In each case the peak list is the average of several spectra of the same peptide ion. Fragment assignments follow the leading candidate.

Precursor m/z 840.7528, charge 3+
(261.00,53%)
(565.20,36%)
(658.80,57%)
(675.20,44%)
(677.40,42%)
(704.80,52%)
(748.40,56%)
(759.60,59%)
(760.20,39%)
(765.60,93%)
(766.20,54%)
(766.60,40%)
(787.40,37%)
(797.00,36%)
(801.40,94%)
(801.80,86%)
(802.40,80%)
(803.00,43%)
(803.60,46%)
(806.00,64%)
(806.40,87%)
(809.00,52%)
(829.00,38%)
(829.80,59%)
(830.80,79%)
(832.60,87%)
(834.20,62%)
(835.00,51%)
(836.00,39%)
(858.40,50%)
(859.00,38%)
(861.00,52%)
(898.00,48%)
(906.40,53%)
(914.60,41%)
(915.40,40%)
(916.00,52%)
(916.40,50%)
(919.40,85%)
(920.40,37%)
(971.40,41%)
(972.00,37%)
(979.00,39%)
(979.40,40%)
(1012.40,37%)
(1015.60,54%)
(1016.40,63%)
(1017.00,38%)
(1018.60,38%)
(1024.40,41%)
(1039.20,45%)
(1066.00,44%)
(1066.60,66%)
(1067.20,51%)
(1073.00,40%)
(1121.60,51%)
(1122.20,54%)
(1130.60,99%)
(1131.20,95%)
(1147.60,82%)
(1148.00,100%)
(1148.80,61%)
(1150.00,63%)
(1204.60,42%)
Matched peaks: 261.00 = y2 +NK, 806.40 = y7, 919.40 = y8 +L, 658.80 = y11(2+) +LFH, 972.00 = y16(2+), 1015.60 = y17(2+) +S, 1066.00 = y18(2+) +T, 1148.00 = y19(2+) +Y, 801.40 = b13(2+), 914.60 = b15(2+) +LL, 979.00 = b16(2+) +E, 1073.00 = b18(2+) +ST, 1130.60 = b19(2+) +D, 920.40 = y8 M+1
Plausible peptides:
1) ILYTSLC(+57.02)HTDLFHLLESTDNK [99%]
Calculated mass: 2519.2366 Da
Matched intensity: 25%
Stretches of unproven order: L6-D10, L11-H13, S17-T18, N20-K21

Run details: Organism of origin: Danio rerio. Fragmentation technique: CID. Fragment tolerance: 0.5 m/z.